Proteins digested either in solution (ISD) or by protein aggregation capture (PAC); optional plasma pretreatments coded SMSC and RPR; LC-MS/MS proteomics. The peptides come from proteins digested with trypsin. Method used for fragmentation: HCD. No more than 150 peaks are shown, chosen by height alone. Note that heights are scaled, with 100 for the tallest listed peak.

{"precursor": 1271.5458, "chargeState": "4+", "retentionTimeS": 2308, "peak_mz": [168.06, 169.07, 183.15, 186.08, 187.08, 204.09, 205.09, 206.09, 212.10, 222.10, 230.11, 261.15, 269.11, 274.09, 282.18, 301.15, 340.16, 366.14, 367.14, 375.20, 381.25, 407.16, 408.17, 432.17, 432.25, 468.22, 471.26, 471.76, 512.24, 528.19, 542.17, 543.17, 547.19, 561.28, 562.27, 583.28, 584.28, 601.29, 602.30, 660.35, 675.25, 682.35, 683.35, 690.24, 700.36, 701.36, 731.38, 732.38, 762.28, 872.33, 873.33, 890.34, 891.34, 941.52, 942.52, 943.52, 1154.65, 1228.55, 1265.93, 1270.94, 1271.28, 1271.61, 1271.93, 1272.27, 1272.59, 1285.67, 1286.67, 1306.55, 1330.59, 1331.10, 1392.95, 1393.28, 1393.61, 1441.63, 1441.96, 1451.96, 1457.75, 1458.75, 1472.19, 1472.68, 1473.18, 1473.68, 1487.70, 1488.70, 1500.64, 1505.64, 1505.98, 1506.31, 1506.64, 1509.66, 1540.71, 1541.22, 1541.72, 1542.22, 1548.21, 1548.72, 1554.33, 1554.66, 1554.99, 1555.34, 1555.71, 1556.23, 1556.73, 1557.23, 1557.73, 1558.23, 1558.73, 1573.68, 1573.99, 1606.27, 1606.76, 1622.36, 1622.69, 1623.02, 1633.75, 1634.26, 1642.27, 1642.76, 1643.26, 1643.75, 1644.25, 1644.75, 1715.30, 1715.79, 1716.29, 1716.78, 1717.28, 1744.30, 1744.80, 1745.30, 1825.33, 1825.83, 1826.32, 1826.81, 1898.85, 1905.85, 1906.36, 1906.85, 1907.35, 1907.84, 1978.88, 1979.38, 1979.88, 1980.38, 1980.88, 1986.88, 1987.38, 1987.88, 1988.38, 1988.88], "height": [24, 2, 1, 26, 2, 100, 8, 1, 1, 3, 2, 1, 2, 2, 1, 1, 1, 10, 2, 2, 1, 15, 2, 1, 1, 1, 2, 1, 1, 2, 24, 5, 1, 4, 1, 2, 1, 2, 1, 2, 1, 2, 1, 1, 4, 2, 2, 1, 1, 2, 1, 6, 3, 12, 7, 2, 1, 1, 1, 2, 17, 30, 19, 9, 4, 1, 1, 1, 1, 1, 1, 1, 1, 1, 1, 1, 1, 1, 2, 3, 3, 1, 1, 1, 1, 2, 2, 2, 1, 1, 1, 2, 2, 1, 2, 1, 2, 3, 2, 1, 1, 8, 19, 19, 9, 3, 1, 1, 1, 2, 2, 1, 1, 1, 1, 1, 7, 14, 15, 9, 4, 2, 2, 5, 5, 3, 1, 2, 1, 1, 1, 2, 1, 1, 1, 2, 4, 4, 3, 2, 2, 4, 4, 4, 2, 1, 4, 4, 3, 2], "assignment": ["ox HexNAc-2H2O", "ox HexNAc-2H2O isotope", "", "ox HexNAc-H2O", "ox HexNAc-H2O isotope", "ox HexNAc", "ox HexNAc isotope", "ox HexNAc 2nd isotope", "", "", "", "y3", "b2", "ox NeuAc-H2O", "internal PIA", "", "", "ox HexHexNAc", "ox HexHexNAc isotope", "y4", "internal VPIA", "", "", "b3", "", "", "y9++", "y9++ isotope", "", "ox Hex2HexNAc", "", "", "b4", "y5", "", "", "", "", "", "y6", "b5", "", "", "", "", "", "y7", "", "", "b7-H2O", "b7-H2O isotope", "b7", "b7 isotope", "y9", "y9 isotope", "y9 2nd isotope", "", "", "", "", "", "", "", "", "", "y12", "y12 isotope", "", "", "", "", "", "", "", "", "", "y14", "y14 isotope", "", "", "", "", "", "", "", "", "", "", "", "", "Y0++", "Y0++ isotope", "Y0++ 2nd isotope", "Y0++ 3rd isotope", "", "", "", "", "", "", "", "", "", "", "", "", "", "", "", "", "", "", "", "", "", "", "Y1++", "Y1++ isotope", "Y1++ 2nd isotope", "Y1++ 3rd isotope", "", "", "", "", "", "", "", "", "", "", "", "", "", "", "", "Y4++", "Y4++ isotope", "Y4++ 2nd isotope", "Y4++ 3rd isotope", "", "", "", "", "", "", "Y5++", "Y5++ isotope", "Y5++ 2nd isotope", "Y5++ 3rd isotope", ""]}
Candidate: MHYDQSQPPYYNVTAMNVPIAVWNGGK plus an N-glycan near 2003 Da; its composition is open
How sure: fairly high
Precursor neutral mass: 5082.154 Da